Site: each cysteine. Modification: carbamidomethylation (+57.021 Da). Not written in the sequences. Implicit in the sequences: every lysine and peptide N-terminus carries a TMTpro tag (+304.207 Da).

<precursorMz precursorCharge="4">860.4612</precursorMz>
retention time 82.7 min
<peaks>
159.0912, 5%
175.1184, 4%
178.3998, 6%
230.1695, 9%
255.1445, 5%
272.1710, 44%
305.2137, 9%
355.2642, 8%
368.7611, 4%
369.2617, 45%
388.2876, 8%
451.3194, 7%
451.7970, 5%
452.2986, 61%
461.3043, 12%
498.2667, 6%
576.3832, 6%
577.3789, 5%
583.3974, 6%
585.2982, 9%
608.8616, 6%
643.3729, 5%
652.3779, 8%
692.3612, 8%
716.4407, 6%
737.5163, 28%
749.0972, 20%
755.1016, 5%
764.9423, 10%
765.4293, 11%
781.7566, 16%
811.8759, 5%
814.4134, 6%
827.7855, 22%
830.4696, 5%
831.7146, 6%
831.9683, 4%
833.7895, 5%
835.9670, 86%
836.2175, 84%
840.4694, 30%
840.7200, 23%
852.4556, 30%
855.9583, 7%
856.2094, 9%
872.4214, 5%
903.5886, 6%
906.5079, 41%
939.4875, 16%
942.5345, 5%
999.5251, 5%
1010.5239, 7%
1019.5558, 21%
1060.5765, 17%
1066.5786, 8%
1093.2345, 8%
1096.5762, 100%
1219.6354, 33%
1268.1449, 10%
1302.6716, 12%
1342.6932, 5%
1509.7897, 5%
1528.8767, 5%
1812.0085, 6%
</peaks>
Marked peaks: [(175.1184, "y1 +R"), (272.1710, "y2 +P"), (498.2667, "y4 +PE"), (585.2982, "y5 +S"), (852.4556, "y8 +PAV"), (999.5251, "y9 +F"), (1096.5762, "y10 +P"), (1528.8767, "y11 +K"), (764.9423, "y11^2"), (1812.0085, "y13 +PW"), (906.5079, "y13^2"), (1019.5558, "y15^2 +PE"), (1219.6354, "y19^2"), (737.5163, "b1 +K"), (369.2617, "b1^2"), (814.4134, "b9^2"), (781.7566, "b12^3 +PWK"), (255.1445, "y2-NH3"), (1302.6716, "y21-H3PO4^2"), (903.5886, "b3-H3PO4"), (452.2986, "b3-H3PO4^2"), (608.8616, "b6-H3PO4^2"), (652.3779, "b7-H3PO4^2"), (692.3612, "b7-H2O^2"), (765.4293, "b9-H3PO4^2"), (835.9670, "parent-H3PO4^4"), (855.9583, "parent-H2O^4"), (856.2094, "parent-NH3^4"), (716.4407, "int(PWK)"), (942.5345, "int(PEPWK)"), (159.0912, "imm. W"), (305.2137, "whole tag"), (836.2175, "parent-H3PO4^4 M+1")]
Call: KPS[Phospho]PSESPEPWKPFPAVSPEPR (probable)
Monoisotopic mass: 3437.8206 Da
Bonds covered: 12 of 21
Protein match: Chromosome alignment-maintaining phosphoprotein 1 (CHAMP1, Q96JM3)
Location: 280-301
Taxon: Homo sapiens
Stretches of unproven order: P2-S3, P4-S7, P8-E9, P10-W11, P15-V17, P19-E20

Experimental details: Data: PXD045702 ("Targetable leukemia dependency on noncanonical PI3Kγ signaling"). This sample is of Homo sapiens origin. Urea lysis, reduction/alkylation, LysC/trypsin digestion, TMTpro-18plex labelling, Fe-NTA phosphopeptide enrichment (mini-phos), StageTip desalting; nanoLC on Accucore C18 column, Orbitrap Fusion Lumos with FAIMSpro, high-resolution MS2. The sample: extract: phosphopeptide enrichment (Fe-NTA). Digest: trypsin. The spectra come from Orbitrap Fusion Lumos, and fragmentation was by HCD.